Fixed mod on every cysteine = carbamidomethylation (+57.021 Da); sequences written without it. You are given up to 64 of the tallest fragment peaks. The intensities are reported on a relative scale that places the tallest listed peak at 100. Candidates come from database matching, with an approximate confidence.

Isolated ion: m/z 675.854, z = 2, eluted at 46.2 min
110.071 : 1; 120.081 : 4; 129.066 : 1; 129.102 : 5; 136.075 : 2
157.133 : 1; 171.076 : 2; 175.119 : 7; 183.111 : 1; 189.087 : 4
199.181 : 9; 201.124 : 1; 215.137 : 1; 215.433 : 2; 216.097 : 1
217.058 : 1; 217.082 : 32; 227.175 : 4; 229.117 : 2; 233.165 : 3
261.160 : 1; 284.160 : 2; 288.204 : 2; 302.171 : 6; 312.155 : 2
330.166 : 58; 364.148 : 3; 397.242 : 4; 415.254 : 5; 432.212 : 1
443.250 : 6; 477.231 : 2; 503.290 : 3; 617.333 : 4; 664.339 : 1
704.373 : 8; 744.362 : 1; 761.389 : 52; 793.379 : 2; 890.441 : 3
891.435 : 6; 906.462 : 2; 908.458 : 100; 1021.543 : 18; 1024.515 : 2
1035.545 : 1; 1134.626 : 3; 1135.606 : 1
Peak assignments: {"y8": 908.458, "b3": 330.166, "y7": 761.389, "b2": 217.082, "y9": 1021.543, "internal LI-CO": 199.181, "y6": 704.373, "y1": 175.119, "y8-NH3": 891.435, "b4": 443.250, "a3": 302.171, "a4": 415.254, "internal LI": 227.175, "a2": 189.087, "F immonium": 120.081, "y5": 617.333, "y4": 503.290, "y10": 1134.626, "y8-H2O": 890.441, "internal IF-CO": 233.165, "internal DL": 229.117, "y2": 288.204, "b3-H2O": 312.155, "internal SQ": 216.097, "internal IF": 261.160, "y7-NH3": 744.362, "internal DL-CO": 201.124}
Best hit: TDLIFGSNSQLR
Assignment confidence: firm, 99%
Molecular formula: C58H95N17O20
Calculated mass: 1349.6939 Da
Share of listed intensity explained: 91%
Bonds covered: 9 of 11
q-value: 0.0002
Precursor neutral mass: 1349.693 Da

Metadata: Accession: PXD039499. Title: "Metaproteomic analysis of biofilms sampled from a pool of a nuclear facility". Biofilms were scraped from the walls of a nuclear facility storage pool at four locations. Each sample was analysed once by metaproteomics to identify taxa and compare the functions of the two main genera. Experimental condition: organism: biofilm bacterial community (Sphingomonas, Caulobacter, Acidovorax); material: biofilm scraped from pool wall; setting: storage pool for radioactive materials in a nuclear facility. Digestion was done with trypsin. Mass spectrometer used: Q Exactive HF.